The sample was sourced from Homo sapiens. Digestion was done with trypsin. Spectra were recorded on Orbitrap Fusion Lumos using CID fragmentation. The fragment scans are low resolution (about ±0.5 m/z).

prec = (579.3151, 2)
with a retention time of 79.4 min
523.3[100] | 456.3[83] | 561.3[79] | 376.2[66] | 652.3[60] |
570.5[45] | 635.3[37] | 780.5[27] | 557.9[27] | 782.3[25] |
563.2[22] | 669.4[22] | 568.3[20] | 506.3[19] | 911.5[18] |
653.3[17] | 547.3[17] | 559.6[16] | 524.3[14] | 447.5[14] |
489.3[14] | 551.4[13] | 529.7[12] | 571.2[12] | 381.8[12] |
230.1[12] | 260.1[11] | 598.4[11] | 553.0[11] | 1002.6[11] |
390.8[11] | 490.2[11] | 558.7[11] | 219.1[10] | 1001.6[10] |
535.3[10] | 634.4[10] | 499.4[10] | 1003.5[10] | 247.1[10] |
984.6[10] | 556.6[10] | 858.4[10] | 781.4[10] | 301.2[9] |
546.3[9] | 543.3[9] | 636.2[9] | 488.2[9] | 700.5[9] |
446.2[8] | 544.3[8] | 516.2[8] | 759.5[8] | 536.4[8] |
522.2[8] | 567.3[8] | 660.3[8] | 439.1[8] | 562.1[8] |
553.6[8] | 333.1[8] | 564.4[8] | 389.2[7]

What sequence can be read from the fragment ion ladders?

The precursor appears at m/z 579.3151 with charge 2+; its neutral mass is 1156.616 Da.

y series, read from the C-terminus, beginning at water plus a proton (19.018):
y1 376.2: +357.2 = K(+229.16)
y2 523.3: +147.1 = F
y3 652.3: +129.0 = E
y4 780.5: +128.2 = Q
y5 911.5: +131.0 = M
MH+ - last y ion: 246.1 = a gap consistent with D + M, or F + V, or M(+15.99) + V

b-ion series, N-terminus onward, starting at 1.007 (a proton):
b2 247.1: +246.1 = a gap consistent with D + M, or F + V, or M(+15.99) + V
b? 635.3: +388.2 = an unread stretch
b? 782.3: +147.0 = F
Step from the last b ion to MH+ less water: 357.3 = K(+229.16)

That gives <gap 246.1>MQEFK[TMT6plex]; these steps do not settle the rest.

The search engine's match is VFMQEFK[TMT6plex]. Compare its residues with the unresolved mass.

- VF: calculated 246.137, observed 246.1
Whole peptide: calculated 1156.615 Da, measured 1156.616.

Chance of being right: 0.99
Annotation:
219.1,a2
247.1,b2
376.2,y1
390.8,y4^2
456.3,y5^2
488.2,b4-18
506.3,b4 or y2-17
523.3,y2
524.3,y2+i
529.7,y6^2
570.5,precursor-18^2
635.3,b5
636.2,b5+i
652.3,y3
653.3,y3+i
780.5,y4
781.4,y4+i
782.3,b6
911.5,y5